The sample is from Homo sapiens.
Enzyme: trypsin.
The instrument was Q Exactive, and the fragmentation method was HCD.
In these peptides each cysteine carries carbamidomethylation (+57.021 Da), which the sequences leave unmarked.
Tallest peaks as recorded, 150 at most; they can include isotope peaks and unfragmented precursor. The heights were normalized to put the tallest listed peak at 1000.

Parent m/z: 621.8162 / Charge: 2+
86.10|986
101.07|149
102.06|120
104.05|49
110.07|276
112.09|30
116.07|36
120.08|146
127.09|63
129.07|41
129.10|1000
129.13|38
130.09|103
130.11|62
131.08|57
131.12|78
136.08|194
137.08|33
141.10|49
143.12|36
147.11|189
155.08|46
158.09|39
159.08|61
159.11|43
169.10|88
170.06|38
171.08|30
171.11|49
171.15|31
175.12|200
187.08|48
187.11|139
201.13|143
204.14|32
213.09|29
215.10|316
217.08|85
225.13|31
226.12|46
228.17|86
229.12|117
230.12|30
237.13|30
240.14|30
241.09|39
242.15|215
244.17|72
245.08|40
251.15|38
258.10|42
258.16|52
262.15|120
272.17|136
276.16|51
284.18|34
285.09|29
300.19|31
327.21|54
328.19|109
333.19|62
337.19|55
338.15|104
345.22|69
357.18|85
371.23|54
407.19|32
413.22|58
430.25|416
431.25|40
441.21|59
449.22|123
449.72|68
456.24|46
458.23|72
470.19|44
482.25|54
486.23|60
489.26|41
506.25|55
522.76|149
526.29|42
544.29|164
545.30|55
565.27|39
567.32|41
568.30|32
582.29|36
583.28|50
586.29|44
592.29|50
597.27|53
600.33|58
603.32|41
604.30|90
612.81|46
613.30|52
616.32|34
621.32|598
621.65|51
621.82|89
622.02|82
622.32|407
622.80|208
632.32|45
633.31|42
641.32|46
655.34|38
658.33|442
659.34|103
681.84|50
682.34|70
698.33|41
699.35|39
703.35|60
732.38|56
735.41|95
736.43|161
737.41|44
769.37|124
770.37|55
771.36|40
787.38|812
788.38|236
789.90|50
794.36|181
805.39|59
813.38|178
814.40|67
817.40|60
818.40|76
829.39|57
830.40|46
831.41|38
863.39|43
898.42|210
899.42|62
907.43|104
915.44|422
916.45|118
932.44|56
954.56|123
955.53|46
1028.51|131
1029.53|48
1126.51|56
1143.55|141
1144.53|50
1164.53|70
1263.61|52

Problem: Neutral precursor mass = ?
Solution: Multiplying (m/z − 1.00728) by 2 gives a neutral mass of 1241.618 Da.

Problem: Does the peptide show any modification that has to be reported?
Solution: No modifications to list.

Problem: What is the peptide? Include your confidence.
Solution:
1. VDLQENNPASR 0.99

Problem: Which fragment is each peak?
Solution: y1+ (175.12); y2+ (262.15); y3+ (333.19); y4+ (430.25); y5+ (544.29); y6+ (658.33); y7+ (787.38); y8+ (915.44); y8++ (458.23); y9+ (1028.51); y10+ (1143.55); b2+ (215.10); b3+ (328.19); b7+ (813.38); y1-NH3+ (158.09); y4-NH3+ (413.22); y7-H2O+ (769.37); y8-NH3+ (898.42); y8-H2O++ (449.22); y9-NH3++ (506.25); a2+ (187.11); a3+ (300.19); prec-H2O++ (612.81); prec-NH3++ (613.30); int(AS-CO) (131.08); int(PA-CO) (141.10); int(AS) (159.08); int(PA) (169.10); int(LQ) (242.15); int(DLQ) (357.18); int(DLQE) (486.23); L/I immonium (86.10); Q immonium (101.07); E immonium (102.06); R-NH3 immonium (112.09); y4+ 13C (431.25); y8-H2O++ 13C (449.72); y5+ 13C (545.30); y6+ 13C (659.34); y7+ 13C (788.38); b7+ 13C (814.40); y8-NH3+ 13C (899.42); y8+ 13C (916.45); y9+ 13C (1029.53)